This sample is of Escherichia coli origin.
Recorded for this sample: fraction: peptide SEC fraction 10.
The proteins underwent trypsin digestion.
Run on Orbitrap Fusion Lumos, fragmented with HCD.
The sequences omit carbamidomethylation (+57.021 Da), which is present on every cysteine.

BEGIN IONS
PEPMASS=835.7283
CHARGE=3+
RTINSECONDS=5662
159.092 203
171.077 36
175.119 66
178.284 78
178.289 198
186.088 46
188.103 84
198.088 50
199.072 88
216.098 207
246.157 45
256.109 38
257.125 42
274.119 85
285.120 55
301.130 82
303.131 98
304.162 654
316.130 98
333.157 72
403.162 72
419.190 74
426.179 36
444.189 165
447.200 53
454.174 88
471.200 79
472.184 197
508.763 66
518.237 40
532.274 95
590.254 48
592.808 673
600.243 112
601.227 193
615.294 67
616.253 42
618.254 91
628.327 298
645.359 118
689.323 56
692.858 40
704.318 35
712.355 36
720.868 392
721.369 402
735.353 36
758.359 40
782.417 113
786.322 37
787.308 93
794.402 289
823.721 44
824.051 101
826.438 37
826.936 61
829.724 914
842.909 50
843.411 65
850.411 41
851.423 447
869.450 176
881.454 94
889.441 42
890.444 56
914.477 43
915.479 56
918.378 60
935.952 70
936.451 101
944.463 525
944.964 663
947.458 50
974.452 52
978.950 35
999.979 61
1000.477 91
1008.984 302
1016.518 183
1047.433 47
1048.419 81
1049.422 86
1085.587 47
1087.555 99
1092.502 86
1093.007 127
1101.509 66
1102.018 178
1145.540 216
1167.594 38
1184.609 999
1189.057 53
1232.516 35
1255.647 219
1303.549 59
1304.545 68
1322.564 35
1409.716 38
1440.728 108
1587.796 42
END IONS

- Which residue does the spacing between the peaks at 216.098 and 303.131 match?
  A gap of 87.033 fits serine (S), residue mass 87.032.

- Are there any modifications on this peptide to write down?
  No, nothing to report.

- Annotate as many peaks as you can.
  y1 at 175.12 | y2 at 304.16 | y3 at 419.19 | y4 at 532.27 | y5 at 645.36 | y6 at 782.42 | y7 at 869.45 | y8 at 1016.52 | y8^2 at 508.76 | y9 at 1087.56 | y10 at 1184.61 | y10^2 at 592.81 | y11 at 1255.65 | y11^2 at 628.33 | y13 at 1440.73 | y13^2 at 720.87 | y14 at 1587.80 | y14^2 at 794.40 | y15^2 at 851.42 | y16^2 at 944.46 | y17^2 at 1008.98 | y18^2 at 1102.02 | y19^2 at 1145.54 | y20^2 at 1189.06 | b2 at 216.10 | b3 at 303.13 | b5 at 618.25 | b7 at 918.38 | b19^2 at 1101.51 | y13-NH3^2 at 712.36 | y15-NH3^2 at 842.91 | y16-NH3^2 at 935.95 | y17-H2O^2 at 999.98 | y17-NH3^2 at 1000.48 | b2-H2O at 198.09 | b2-NH3 at 199.07 | b3-H2O at 285.12 | b4-H2O at 471.20 | b4-NH3 at 472.18 | b5-H2O at 600.24 | b5-NH3 at 601.23 | b6-H2O at 786.32 | b6-NH3 at 787.31 | b8-H2O at 1047.43 | b8-NH3 at 1048.42 | b10-H2O at 1232.52 | b11-H2O at 1303.55 | b11-NH3 at 1304.55 | b19-H2O^2 at 1092.50 | a2 at 188.10 | a5 at 590.25 | parent-H2O^3 at 829.72 | GQ internal at 186.09 | SW-H2O internal at 256.11 | GQA internal at 257.13 | SW internal at 274.12 | WN internal at 301.13 | WE internal at 316.13 | FGQ internal at 333.16 | SWE internal at 403.16 | NFGQ internal at 447.20 | WEWN internal at 616.25 | W immonium at 159.09 | y13^2 M+1 at 721.37 | y15-NH3^2 M+1 at 843.41 | y16-NH3^2 M+1 at 936.45 | y16^2 M+1 at 944.96 | b8-NH3 M+1 at 1049.42 | b19-H2O^2 M+1 at 1093.01

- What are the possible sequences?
  QSSWEWNFGQAPAFSHLLDER, probability 0.99

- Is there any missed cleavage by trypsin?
  No missed cleavages.

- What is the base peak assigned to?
  The ion y10 gives the peak at m/z 1184.609; it corresponds to the last 10 residues (PAFSHLLDER), charge 1+.

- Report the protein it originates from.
  Lipoate-protein ligase A (lplA, P60776), residues 239 to 259.

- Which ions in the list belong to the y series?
  y1, y2, y3, y4, y5, y6, y7, y8, y9, y10, y11, y13, y14, y15, y16, y17, y18, y19 and y20.